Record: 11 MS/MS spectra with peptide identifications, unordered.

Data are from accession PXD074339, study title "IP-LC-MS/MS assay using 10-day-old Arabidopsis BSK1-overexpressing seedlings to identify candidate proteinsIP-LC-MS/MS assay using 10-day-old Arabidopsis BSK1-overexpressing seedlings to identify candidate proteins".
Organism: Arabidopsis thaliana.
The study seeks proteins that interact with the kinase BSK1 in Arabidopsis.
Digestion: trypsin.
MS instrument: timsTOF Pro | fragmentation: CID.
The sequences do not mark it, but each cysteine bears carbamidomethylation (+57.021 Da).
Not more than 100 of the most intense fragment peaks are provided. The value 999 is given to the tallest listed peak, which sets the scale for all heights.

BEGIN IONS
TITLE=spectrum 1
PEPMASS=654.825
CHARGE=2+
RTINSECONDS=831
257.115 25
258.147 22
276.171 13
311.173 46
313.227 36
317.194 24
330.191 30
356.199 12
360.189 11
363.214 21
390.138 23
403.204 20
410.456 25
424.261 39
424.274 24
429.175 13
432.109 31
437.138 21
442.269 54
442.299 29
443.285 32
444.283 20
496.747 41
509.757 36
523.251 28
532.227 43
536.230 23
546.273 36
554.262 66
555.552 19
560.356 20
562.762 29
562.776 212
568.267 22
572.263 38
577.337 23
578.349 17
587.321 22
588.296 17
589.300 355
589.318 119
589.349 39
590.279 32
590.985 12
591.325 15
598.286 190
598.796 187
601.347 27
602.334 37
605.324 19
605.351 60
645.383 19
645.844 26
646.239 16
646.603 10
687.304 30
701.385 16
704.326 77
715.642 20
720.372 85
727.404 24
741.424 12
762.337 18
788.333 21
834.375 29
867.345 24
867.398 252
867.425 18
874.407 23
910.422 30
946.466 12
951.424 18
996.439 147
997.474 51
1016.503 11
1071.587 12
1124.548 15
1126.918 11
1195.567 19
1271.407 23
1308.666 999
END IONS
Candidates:
  IAKEYDPESTR - 0.99
Modified residues: none; Matched intensity: 35%; Neutral mass: 1307.635 Da
Fragment annotation: 589.300 y5; 867.398 y7; 598.286 y10++; 996.439 y8; 720.372 b6; 704.326 y6; 554.262 y9-NH3++; 442.269 b4; 424.261 b4-H2O; 572.263 y5-NH3; 313.227 b3; 687.304 y6-NH3; 562.762 y9++; 577.337 a5; 587.321 b5-H2O; 605.324 b5; 1195.567 y10; 588.296 b5-NH3; 1124.548 y9; 276.171 y2; 946.466 b8

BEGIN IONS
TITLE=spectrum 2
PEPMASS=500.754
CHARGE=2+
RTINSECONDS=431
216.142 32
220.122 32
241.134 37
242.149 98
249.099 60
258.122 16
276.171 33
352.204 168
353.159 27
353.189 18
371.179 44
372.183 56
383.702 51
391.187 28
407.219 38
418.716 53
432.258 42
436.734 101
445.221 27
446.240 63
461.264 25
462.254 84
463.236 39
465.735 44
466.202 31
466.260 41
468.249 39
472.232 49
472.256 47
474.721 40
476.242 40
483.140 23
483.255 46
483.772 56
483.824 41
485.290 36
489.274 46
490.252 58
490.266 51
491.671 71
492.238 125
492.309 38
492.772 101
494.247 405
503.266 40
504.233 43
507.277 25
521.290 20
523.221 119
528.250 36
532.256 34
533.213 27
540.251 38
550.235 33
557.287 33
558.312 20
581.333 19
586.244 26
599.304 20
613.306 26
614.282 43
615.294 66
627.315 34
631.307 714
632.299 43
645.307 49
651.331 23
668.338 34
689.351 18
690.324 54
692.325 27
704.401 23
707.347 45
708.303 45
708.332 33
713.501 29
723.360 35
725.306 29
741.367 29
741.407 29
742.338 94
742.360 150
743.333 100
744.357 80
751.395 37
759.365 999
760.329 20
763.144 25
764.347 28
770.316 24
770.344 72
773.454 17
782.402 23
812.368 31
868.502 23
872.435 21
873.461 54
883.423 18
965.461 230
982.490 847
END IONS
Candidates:
  QIQHSMTR - 0.99
Modified residues: none; Matched intensity: 42%; Neutral mass: 999.493 Da
Fragment annotation: 759.365 y6; 631.307 y5; 494.247 y4; 352.204 b3-H2O; 492.238 prec-NH3++; 436.734 y7++; 242.149 b2; 742.338 y6-NH3; 490.252 b4-NH3; 707.347 b6-H2O; 371.179 y6-H2O++; 614.282 y5-NH3; 476.242 y4-H2O; 407.219 y3; 276.171 y2; 708.332 b6-NH3; 741.367 y6-H2O; 613.306 y5-H2O; 507.277 b4; 872.435 y7; 353.189 b3-NH3

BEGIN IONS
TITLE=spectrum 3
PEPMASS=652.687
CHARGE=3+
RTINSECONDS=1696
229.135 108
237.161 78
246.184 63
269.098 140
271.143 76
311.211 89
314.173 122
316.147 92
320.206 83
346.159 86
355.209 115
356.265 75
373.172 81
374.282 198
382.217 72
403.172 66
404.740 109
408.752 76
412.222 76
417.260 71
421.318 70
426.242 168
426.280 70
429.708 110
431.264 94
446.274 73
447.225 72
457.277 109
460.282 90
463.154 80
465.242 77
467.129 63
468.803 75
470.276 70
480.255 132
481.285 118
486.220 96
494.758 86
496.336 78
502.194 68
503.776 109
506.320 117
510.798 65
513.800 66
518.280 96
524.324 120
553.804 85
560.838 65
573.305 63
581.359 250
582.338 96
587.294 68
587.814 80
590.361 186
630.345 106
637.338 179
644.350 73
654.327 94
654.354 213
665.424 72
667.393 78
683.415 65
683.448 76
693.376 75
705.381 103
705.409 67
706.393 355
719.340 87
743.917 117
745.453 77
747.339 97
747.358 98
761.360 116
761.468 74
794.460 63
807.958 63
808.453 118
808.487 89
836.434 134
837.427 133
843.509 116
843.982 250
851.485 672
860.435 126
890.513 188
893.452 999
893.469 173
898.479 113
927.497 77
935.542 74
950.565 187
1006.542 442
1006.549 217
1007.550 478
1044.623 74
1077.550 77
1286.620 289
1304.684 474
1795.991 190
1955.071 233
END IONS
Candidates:
  AAQAKPVQGVLGMDSEKVK - 0.99
Modified residues: none; Matched intensity: 39%; Neutral mass: 1955.039 Da
Fragment annotation: 893.452 y8; 851.485 b9; 1007.550 y9 iso1; 1006.542 y9; 374.282 y3; 1795.991 y17-H2O; 950.565 b10; 590.361 y5; 637.338 y12-NH3++; 426.242 b9++; 836.434 y7; 481.285 int. PVQGV; 808.453 y15++ iso1; 743.917 y14++; 898.479 y17-H2O++; 503.776 y9++; 705.381 y6; 494.758 y9-H2O++; 463.154 int. MDSE; 271.143 b3; 447.225 y8++; 470.276 b5; 560.838 b12++; 246.184 y2; 573.305 y11-NH3++; 794.460 b8; 807.958 y15++

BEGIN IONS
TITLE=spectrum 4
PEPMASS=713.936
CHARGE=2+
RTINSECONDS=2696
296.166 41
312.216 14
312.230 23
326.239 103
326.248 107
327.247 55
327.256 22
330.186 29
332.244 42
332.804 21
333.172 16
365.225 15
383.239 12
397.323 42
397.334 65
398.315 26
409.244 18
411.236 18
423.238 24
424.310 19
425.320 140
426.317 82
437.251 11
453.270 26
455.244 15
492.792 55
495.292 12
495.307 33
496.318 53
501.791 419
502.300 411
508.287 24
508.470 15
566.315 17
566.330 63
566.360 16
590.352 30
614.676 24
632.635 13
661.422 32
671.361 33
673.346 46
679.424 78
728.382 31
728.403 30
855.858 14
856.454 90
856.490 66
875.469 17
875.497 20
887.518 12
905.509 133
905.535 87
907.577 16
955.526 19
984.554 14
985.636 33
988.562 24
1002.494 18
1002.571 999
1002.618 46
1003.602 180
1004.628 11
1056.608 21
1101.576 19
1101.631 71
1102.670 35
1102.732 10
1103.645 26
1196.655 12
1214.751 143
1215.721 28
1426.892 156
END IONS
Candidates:
  LVIVPPELAYGKK - 0.99
Modified residues: none; Matched intensity: 46%; Neutral mass: 1425.857 Da
Fragment annotation: 1002.571 y9; 501.791 y9++; 425.320 b4; 905.509 y8; 326.248 b3; 679.424 y6; 1101.631 y10; 566.330 y5; 492.792 y9-H2O++; 397.323 a4; 453.270 y8++; 312.230 int. VIV; 984.554 y9-H2O; 495.292 y4; 887.518 y8-H2O

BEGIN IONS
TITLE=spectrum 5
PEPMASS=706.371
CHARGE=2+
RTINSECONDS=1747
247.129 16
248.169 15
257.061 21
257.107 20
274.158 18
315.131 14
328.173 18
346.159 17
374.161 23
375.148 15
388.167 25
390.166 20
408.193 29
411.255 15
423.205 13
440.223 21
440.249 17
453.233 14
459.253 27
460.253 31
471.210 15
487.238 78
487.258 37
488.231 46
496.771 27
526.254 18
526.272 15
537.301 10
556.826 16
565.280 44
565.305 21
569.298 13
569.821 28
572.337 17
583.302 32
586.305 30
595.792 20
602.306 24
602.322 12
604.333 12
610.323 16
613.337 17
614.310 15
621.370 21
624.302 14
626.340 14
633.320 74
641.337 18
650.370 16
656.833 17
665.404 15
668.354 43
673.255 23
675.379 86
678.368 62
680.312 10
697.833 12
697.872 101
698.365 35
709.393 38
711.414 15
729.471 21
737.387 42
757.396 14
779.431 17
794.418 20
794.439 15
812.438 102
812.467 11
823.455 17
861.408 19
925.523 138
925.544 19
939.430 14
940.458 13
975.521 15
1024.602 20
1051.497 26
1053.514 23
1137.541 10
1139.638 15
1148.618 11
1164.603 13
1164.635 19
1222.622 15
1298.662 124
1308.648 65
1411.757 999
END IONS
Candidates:
  LCNVLHANELTK - 0.99
Modified residues: only the fixed ones; Matched intensity: 59%; Neutral mass: 1410.727 Da
Fragment annotation: 1411.757 prec; 925.523 y8; 1298.662 y11; 812.438 y7; 697.872 prec-NH3++; 675.379 y6; 487.238 b4; 633.320 b11++; 737.387 b6; 709.393 a6; 583.302 b5-NH3; 569.821 y10++; 1051.497 b9; 388.167 b3; 1024.602 y9; 794.418 y7-H2O; 526.254 b9++; 624.302 b11-H2O++; 315.131 int. ANE; 1164.603 b10; 604.333 y5

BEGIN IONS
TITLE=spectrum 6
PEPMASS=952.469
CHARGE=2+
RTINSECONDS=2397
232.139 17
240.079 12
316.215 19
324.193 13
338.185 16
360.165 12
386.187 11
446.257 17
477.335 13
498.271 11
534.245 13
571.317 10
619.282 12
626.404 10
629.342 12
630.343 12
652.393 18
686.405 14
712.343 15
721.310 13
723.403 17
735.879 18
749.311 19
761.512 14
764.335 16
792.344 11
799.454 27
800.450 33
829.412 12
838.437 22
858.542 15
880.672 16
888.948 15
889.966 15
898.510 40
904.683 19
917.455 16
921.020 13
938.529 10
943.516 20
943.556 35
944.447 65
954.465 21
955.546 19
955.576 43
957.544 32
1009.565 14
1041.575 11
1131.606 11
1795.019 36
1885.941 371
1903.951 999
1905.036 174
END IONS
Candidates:
  QTQFEEWGVIGGPDKGR - 0.90
Modified residues: none; Matched intensity: 46%; Neutral mass: 1902.923 Da
Fragment annotation: 1903.951 prec; 898.510 y9; 799.454 y8; 955.546 y10; 232.139 y2; 829.412 y15-NH3++; 629.342 y6; 571.317 y11++; 938.529 y10-NH3

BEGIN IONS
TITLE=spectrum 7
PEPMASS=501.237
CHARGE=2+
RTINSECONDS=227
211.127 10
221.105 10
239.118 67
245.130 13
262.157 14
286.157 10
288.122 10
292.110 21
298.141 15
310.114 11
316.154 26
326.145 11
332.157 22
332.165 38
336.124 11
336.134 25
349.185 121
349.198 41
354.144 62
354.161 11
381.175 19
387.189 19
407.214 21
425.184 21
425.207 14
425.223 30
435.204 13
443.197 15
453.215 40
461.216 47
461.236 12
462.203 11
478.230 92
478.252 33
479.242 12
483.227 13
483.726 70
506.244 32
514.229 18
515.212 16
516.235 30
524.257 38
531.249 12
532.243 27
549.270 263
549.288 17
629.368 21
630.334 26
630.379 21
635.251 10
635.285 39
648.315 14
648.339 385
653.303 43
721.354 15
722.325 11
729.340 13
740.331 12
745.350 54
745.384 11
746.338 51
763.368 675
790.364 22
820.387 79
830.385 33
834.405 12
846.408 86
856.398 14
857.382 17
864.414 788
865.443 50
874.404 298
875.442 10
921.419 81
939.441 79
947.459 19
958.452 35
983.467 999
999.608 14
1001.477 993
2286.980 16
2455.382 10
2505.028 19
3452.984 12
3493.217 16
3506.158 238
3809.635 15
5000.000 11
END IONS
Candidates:
  HTDVAESSR - 0.99
Modified residues: none; Matched intensity: 59%; Neutral mass: 1000.459 Da
Fragment annotation: 1001.477 prec; 864.414 y8; 763.368 y7; 648.339 y6; 549.270 y5; 349.185 y3; 478.230 y4; 846.408 y8-H2O; 239.118 b2; 354.144 b3; 745.350 y7-H2O; 746.338 y7-NH3; 653.303 b6; 453.215 b4; 635.285 b6-H2O; 524.257 b5; 506.244 b5-H2O; 425.223 a4; 532.243 y5-NH3; 316.154 int. TDV; 630.334 y6-H2O; 336.134 b3-H2O; 332.157 y3-NH3; 262.157 y2; 435.204 b4-H2O; 245.130 y2-NH3; 740.331 b7; 722.325 b7-H2O; 221.105 b2-H2O; 288.122 int. AES

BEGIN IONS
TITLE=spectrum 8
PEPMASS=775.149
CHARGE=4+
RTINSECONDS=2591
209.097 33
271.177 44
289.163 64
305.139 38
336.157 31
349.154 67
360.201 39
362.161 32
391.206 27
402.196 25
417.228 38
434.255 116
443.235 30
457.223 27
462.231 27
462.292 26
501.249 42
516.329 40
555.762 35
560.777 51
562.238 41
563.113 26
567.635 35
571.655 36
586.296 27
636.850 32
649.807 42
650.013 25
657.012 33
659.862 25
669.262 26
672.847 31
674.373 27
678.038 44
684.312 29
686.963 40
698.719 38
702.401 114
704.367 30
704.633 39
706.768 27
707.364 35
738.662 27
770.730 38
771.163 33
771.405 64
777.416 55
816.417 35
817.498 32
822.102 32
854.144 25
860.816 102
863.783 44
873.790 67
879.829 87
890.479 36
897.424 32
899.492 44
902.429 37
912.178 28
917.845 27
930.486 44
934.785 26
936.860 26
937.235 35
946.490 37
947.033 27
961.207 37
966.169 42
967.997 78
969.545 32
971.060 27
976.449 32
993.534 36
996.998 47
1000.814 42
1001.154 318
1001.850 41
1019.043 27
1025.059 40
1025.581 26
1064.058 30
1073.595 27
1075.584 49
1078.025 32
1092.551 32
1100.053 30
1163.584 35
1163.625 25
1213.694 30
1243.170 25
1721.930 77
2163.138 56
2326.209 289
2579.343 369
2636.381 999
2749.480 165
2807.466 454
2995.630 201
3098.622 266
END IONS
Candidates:
  YGAGIGPGVYDIHSPRIPSSEEIADRVNK - 0.90
Modified residues: none; Matched intensity: 36%; Neutral mass: 3096.567 Da
Fragment annotation: 2636.381 y24; 2579.343 y23; 2326.209 y20; 2749.480 y25; 702.401 y6; 967.997 y17++; 349.154 b4; 2163.138 y19; 899.492 y16++; 501.249 b6-H2O; 516.329 y4; 946.490 b27+++; 890.479 y16-H2O++; 1163.584 b12; 672.847 y12++; 462.231 b5

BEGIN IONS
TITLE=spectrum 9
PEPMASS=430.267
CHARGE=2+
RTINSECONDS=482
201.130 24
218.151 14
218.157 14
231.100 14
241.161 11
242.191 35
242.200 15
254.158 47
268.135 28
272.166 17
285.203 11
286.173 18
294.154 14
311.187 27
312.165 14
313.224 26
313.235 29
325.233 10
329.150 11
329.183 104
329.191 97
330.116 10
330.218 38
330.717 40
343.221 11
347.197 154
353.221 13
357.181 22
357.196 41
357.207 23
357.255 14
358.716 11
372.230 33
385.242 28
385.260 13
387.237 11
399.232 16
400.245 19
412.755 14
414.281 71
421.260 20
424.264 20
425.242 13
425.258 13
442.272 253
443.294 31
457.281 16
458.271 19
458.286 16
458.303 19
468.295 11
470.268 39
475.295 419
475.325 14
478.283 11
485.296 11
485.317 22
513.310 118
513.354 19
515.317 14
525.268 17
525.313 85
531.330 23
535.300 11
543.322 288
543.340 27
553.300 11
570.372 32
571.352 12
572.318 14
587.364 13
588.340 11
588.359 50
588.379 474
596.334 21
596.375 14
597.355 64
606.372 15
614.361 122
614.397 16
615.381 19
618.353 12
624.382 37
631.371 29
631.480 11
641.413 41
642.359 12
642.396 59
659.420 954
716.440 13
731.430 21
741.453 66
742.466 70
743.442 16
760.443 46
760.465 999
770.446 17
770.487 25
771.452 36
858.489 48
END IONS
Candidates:
  VTALKEAK - 0.99
Modified residues: none; Matched intensity: 65%; Neutral mass: 858.519 Da
Fragment annotation: 760.465 y7; 659.420 y6; 588.379 y5; 475.295 y4; 442.272 int. ALKE; 347.197 y3; 329.183 y3-H2O; 742.466 y7-H2O; 642.396 b6; 254.158 b3-H2O; 641.413 y6-H2O; 330.218 y6++; 624.382 b6-H2O; 242.191 int. LK; 570.372 y5-H2O; 385.242 b4; 313.224 int. ALK; 421.260 prec-H2O++; 458.271 y4-NH3; 513.354 b5; 286.173 y5-NH3++; 272.166 b3; 743.442 y7-NH3; 457.281 y4-H2O; 614.397 a6; 218.151 y2; 357.255 a4; 571.352 y5-NH3

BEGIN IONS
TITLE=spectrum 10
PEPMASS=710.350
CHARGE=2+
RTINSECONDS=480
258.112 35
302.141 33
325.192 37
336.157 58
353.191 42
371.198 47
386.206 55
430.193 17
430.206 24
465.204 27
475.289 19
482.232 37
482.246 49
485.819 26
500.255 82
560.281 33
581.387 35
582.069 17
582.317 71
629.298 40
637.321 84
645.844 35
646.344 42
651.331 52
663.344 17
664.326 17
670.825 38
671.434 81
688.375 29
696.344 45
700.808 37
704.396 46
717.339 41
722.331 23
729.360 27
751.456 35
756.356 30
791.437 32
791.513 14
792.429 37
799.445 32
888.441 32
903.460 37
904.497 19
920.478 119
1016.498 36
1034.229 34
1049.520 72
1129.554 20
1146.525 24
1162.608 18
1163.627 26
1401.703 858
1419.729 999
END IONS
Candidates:
  EQIEESKTAEQK - 0.90
Modified residues: none; Matched intensity: 19%; Neutral mass: 1418.685 Da
Fragment annotation: 920.478 y8; 637.321 y11-NH3++; 1049.520 y9; 386.206 y3-H2O; 371.198 b3; 704.396 y6; 353.191 b3-H2O; 646.344 y11++ iso1; 482.232 b4-H2O; 903.460 y8-NH3; 1016.498 b9; 258.112 b2; 645.844 y11++; 791.437 y7; 1162.608 y10

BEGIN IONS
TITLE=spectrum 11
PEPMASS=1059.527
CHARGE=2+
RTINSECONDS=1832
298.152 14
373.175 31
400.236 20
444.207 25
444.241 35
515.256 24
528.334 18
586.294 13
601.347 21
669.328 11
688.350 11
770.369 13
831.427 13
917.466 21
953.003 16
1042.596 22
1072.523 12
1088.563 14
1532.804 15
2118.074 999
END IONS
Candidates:
  [Acetyl]-ATTGAAATTEIGNPEYKQPR - 0.90
Modified residues: acetylation on the N-terminus; Matched intensity: 88%; Neutral mass: 2117.039 Da
Fragment annotation: 2118.074 prec; 373.175 b4; 444.207 b5; 515.256 b6; 400.236 y3; 528.334 y4; 1532.804 y13; 1088.563 y9; 770.369 b9-H2O; 586.294 b7; 669.328 b8-H2O